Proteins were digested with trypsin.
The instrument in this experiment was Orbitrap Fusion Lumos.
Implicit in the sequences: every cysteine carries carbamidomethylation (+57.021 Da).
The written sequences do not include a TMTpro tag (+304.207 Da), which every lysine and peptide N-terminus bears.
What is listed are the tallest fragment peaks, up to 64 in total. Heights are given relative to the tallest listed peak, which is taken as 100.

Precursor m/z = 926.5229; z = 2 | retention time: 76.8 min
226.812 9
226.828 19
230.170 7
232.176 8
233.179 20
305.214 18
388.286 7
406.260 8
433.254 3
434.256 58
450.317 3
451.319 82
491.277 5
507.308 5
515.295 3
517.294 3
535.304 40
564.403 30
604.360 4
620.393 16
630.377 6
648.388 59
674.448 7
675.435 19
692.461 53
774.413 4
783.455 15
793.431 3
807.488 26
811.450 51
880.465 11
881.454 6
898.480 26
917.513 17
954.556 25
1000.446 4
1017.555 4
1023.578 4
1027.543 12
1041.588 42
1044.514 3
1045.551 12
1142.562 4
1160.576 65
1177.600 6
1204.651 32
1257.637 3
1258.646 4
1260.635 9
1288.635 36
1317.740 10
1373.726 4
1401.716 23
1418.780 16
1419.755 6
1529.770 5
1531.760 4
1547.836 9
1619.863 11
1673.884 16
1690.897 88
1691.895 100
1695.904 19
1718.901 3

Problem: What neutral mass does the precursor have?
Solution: 1851.031 Da [(m/z − 1.00728) × 2].

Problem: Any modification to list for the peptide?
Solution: None to report.

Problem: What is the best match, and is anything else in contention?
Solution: ETLYSFDQLK (99%)

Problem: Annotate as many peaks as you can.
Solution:
451.319 → y1
1160.576 → b7
648.388 → b3
434.256 → b1
692.461 → y3
811.450 → b4
1041.588 → y6
535.304 → b2
1288.635 → b8
1204.651 → y7
564.403 → y2
807.488 → y4
898.480 → b5
954.556 → y5
1401.716 → b9
675.435 → y3-NH3
305.214 → intact tag
917.513 → prec-H2O++
1418.780 → y9
620.393 → a3
783.455 → a4
1045.551 → b6
1027.543 → b6-H2O
880.465 → b5-H2O
1317.740 → y8
1260.635 → a8
406.260 → a1
674.448 → y3-H2O
630.377 → b3-H2O
507.308 → a2
1373.726 → a9
1142.562 → b7-H2O
1023.578 → y6-H2O
1017.555 → a6
517.294 → b2-H2O